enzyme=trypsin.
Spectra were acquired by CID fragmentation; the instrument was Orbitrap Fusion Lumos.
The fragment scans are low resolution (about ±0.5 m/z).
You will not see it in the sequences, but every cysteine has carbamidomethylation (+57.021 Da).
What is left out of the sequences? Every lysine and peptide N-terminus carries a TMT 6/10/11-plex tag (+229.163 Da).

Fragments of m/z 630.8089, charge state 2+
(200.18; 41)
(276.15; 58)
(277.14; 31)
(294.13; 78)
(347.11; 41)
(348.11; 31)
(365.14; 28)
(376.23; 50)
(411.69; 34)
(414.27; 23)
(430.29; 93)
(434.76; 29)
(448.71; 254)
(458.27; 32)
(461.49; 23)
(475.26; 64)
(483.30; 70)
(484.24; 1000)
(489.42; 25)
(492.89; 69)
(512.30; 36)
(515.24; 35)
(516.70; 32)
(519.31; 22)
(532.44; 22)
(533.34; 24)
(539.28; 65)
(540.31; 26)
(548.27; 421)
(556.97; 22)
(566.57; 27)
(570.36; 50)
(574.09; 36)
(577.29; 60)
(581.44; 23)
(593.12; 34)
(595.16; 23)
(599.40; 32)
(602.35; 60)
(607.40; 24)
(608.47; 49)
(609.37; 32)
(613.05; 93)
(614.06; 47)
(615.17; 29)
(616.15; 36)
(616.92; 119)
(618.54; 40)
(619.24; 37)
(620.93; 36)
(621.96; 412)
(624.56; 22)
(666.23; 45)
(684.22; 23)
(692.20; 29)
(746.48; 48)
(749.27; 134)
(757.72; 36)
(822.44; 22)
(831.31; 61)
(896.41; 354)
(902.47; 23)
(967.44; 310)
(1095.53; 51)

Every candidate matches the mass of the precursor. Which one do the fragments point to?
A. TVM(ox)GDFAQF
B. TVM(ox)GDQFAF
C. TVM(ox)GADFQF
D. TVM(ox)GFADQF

A = TVM(ox)GDFAQF.

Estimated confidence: 0.99
Matched peaks:
294.13  y2
365.14  y3
512.30  y4
684.22  y6
831.31  y7
430.29  b2
577.29  b3
749.27  b5
896.41  b6
967.44  b7
1095.53  b8
276.15  y2-H2O
347.11  y3-H2O
666.23  y6-H2O
621.96  parent-H2O++